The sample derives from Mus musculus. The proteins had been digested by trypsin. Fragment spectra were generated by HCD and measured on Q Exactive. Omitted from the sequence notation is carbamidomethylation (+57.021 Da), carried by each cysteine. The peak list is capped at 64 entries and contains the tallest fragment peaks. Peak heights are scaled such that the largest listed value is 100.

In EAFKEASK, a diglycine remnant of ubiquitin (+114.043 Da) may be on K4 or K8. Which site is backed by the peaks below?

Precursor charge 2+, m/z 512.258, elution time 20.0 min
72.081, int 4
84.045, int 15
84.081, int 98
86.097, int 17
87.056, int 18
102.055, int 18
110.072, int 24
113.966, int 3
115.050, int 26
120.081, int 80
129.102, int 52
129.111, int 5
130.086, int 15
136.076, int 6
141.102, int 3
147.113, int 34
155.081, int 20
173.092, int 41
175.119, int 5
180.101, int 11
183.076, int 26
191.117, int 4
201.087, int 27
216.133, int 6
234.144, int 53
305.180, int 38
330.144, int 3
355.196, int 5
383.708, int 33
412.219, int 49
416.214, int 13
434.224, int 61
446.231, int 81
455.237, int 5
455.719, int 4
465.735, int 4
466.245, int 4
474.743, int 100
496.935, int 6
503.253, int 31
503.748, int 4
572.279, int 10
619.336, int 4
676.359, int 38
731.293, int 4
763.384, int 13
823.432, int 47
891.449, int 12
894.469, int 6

Ion(s) y2 at 234.144, y3 at 305.180 and y4 at 434.224: match for K4, no match for K8. The modification lies on K4, hence EAFK[GG]EASK.

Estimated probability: 0.99
Interpreted peaks: 84.081 -> imm. K-NH3, 120.081 -> imm. F, 434.224 -> y4, 234.144 -> y2, 129.102 -> y1-H2O, 412.219 -> y6++, 823.432 -> y6, 173.092 -> a2, 305.180 -> y3, 676.359 -> y5, 147.113 -> y1, 503.253 -> p-H2O++, 201.087 -> b2, 183.076 -> b2-H2O, 102.055 -> a1, 84.045 -> imm. E-H2O, 130.086 -> y1-NH3, 416.214 -> y4-H2O, 572.279 -> b4-H2O, 216.133 -> y2-H2O, 894.469 -> y7, 503.748 -> p-NH3++, 330.144 -> b3-H2O